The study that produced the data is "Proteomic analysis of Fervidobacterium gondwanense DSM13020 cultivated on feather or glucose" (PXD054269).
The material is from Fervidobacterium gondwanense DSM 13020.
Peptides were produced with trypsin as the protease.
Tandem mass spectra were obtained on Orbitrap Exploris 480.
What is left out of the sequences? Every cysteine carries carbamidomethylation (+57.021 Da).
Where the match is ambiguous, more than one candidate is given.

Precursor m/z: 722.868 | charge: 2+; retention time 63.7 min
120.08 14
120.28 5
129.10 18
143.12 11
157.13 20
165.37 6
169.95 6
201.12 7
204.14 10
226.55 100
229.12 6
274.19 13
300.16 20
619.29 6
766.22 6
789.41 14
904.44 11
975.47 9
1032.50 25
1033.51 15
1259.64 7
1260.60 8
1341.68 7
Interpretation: AIDLGADGIETDVR - very high
Modifications: none
Bonds covered: 7 of 13
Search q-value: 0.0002
Precursor neutral mass: 1443.721 Da
Residues whose order the peaks leave open: A1-I2, G8-D12, V13-R14
What each peak is: y2 274.19, y7 789.41, y8 904.44, y9 975.47, y10 1032.50, y12 1260.60, b3 300.16, a2 157.13